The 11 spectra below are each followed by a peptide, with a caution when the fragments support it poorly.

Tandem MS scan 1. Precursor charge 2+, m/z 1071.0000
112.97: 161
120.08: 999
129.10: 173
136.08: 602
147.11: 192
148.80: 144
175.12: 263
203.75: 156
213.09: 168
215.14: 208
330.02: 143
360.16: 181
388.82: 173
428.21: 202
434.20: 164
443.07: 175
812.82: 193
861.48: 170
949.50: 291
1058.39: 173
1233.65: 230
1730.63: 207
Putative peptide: none found

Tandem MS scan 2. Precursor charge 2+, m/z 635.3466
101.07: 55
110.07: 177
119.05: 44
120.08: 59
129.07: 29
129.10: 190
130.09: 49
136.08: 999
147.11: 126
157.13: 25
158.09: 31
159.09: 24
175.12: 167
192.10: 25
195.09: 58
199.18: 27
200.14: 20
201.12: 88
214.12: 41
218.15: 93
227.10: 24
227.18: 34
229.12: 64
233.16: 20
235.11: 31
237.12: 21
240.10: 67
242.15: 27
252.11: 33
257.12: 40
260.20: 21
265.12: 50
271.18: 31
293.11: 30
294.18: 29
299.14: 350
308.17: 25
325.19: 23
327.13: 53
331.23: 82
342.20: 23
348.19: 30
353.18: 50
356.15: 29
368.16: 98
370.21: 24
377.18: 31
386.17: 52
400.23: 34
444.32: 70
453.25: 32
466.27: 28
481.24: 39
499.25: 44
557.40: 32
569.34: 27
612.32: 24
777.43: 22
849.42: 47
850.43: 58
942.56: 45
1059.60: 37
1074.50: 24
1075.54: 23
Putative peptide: unidentified

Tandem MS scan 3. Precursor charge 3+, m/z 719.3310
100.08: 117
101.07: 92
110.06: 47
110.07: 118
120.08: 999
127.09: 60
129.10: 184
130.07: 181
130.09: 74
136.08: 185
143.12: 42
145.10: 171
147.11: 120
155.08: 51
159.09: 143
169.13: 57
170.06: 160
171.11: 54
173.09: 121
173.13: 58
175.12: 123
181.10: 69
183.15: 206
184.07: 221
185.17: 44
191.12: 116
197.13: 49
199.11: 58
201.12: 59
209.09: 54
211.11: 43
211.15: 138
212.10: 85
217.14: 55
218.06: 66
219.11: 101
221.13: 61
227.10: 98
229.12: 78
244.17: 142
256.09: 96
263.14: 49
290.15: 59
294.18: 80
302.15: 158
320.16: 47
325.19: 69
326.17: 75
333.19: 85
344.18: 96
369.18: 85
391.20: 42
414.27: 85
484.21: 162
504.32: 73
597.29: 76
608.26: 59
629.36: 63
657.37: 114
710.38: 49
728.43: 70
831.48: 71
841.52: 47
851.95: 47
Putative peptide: unknown

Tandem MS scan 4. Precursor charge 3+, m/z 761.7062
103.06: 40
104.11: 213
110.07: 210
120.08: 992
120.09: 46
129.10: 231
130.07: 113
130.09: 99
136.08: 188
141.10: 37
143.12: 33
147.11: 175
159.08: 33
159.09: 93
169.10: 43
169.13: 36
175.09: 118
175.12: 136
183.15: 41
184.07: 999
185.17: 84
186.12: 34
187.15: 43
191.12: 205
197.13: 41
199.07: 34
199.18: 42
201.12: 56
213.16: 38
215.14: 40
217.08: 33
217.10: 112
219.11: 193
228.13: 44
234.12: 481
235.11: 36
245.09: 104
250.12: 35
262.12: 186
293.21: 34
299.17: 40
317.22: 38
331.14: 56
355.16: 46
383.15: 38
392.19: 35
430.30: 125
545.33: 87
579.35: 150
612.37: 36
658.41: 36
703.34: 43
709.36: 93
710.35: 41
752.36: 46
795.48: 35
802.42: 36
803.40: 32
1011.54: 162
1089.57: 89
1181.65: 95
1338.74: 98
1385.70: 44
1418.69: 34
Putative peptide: unassigned

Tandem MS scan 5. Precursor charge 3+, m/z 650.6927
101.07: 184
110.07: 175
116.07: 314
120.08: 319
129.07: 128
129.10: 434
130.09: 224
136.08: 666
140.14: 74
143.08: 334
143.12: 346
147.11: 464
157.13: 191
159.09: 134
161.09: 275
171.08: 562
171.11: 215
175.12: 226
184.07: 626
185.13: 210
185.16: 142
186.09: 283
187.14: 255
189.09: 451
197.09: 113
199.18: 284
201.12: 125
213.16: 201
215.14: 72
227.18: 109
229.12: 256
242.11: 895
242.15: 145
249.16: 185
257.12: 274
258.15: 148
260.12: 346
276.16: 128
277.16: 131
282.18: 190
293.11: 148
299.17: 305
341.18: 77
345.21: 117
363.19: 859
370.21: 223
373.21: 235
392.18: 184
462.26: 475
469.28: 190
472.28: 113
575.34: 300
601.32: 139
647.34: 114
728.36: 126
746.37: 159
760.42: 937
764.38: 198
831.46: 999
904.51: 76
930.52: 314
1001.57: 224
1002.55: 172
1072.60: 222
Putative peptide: not identified

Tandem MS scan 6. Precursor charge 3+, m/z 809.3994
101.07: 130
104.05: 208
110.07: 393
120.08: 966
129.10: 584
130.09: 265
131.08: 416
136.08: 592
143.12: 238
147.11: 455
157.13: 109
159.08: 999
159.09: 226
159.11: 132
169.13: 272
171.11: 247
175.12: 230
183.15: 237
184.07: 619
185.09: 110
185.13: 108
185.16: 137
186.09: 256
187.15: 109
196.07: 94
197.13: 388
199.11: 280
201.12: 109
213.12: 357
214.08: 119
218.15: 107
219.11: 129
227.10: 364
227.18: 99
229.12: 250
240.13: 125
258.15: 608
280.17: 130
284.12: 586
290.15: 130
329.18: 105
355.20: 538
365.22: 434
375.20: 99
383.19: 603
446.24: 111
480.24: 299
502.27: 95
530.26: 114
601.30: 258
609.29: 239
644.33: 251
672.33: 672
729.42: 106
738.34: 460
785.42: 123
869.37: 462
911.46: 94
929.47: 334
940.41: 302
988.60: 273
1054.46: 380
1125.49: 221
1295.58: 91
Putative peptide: no peptide assigned

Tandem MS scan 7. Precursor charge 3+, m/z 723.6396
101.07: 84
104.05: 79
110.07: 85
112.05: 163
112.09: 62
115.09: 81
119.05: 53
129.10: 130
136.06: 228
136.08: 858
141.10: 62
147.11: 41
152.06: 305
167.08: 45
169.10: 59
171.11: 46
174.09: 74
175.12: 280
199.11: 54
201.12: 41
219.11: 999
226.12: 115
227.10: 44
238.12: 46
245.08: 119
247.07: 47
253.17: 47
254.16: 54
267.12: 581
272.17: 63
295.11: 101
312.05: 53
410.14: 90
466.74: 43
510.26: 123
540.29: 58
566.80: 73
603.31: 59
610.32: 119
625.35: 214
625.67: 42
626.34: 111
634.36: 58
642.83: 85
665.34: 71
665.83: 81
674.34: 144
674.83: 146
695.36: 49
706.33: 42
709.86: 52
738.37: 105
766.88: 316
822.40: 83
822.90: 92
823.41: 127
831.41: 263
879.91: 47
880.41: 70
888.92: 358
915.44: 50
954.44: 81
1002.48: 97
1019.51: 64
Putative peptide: YMDEGGAQSISGPSAGS(+79.97)RYR
Chance of being right: 0.50
Competing matches: YMDEGGAQSISGPS(+79.97)AGSRYR (confidence 0.40); YMDEGGAQSIS(+79.97)GPSAGSRYR (confidence 0.10)
Annotation (top candidate): 101.07 (imm. Q) | 104.05 (imm. M) | 112.09 (imm. R-NH3) | 136.08 (imm. Y) | 175.12 (y1) | 201.12 (SI internal) | 245.08 (DE internal) | 247.07 (MD internal) | 267.12 (a2) | 295.11 (b2) | 410.14 (b3) | 466.74 (y9-H3PO4++) | 510.26 (y10-H3PO4++) | 566.80 (y11-H3PO4++) | 610.32 (y12-H3PO4++) | 674.34 (y13-H3PO4++) | 709.86 (y14-H3PO4++) | 738.37 (y15-H3PO4++) | 766.88 (y16-H3PO4++) | 831.41 (y17-H3PO4++) | 880.41 (y17++) | 888.92 (y18-H3PO4++) | 954.44 (y19-H3PO4++) | 1019.51 (y10-H3PO4)

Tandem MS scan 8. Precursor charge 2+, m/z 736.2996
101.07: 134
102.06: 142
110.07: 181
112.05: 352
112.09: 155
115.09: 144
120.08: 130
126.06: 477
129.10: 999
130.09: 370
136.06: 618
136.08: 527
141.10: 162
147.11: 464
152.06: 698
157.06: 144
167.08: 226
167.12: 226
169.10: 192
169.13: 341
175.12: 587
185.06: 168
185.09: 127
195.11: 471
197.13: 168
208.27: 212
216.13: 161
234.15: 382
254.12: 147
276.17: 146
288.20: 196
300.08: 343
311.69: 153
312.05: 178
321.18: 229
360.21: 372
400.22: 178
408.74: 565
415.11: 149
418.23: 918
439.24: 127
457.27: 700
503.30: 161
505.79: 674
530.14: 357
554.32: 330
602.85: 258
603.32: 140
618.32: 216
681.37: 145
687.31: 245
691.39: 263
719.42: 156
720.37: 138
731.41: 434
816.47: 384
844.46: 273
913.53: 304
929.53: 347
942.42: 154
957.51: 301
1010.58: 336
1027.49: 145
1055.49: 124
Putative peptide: unknown

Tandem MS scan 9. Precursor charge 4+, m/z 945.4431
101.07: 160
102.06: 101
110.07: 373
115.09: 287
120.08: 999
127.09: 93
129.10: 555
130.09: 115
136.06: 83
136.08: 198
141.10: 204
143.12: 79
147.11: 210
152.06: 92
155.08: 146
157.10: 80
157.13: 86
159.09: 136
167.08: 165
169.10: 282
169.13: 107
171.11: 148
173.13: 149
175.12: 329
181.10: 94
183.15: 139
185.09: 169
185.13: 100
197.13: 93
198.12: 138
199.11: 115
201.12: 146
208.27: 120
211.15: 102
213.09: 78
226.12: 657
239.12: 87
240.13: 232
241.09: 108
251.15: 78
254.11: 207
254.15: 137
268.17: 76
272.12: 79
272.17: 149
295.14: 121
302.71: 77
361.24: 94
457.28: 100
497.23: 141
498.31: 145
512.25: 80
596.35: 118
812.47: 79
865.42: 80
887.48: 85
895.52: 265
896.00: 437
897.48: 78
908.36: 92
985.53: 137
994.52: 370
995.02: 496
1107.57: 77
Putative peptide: no reliable match

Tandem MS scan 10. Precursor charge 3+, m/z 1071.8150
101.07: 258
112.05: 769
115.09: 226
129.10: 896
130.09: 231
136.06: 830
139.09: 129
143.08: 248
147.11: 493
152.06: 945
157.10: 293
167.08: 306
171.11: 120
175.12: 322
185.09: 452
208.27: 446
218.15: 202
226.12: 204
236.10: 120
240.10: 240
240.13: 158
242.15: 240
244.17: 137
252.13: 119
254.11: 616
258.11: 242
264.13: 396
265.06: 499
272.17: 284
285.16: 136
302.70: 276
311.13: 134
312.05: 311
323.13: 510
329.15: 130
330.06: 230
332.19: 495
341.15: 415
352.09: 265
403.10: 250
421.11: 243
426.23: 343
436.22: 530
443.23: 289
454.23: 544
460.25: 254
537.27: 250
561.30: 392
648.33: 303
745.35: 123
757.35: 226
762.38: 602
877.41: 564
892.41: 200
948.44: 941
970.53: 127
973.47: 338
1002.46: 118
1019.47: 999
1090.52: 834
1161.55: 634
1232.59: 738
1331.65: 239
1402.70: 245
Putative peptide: unknown

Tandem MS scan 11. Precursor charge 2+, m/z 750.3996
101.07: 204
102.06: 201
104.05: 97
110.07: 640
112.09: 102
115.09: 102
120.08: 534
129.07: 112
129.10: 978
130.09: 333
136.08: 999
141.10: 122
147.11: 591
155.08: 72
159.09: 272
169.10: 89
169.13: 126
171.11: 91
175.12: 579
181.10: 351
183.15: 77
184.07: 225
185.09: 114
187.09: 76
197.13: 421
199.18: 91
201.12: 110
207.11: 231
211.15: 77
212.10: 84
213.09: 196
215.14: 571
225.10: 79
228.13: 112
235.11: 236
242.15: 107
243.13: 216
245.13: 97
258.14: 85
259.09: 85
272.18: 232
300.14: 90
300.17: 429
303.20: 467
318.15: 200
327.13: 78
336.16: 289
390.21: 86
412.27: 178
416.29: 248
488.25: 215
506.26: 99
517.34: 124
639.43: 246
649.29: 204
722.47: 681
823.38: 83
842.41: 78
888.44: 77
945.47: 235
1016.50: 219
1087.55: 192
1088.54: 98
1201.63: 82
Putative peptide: IWLAAGGAAAVEGSAR
Chance of being right: 0.85
Competing matches: anything else (confidence 0.15)
Annotation: 102.06 (imm. E) | 112.09 (imm. R-NH3) | 159.09 (imm. W) | 175.12 (y1) | 272.18 (a2) | 300.17 (b2) | 390.21 (y4) | 888.44 (y10) | 945.47 (y11) | 1016.50 (y12) | 1087.55 (y13)

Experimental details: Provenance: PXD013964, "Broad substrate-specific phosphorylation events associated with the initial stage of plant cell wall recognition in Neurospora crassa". Source organism: Neurospora crassa. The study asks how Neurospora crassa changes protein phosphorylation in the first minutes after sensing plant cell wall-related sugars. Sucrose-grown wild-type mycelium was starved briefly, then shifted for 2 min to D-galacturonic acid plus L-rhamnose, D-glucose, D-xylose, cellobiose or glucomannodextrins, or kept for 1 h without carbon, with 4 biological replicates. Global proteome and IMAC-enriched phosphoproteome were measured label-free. Proteolytic enzyme: trypsin. Data were collected on Q Exactive.